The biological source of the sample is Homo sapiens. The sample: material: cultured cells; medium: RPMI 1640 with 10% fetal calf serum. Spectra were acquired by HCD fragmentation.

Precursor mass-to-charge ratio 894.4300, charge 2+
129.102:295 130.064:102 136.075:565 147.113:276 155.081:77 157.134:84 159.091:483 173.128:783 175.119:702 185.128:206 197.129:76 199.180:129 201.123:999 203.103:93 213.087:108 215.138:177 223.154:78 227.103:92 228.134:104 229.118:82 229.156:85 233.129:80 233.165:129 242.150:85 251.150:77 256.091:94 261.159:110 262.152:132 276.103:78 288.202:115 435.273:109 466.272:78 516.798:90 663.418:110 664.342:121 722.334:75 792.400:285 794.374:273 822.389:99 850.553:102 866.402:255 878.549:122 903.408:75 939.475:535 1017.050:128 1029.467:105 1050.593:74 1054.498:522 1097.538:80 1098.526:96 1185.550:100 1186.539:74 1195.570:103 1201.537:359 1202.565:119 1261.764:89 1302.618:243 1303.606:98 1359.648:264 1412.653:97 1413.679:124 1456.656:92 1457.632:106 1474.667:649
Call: SLLN[Deamidated]GTFDFQNDFLR
Conf.: 99%
Mods: deamidation on N4 | Intensity explained: 50% | Backbone bonds with an ion: 11 of 14 | Protein: Signal recognition particle receptor subunit alpha (SRPRA, P08240) | Protein positions: 105-119
Peak identities: b2 = 201.123 | a2 = 173.128 | y1 = 175.119 | y12 = 1474.667 | y7 = 939.475 | y8 = 1054.498 | y6 = 792.400 | y13++ = 794.374 | y11 = 1359.648 | y10 = 1302.618 | internal-FL-CO = 233.165 | y5 = 664.342 | y2 = 288.202 | internal-FL = 261.159 | y3 = 435.273 | y12-NH3 = 1457.632 | y12-H2O = 1456.656 | internal-LN[Deamidated] = 229.118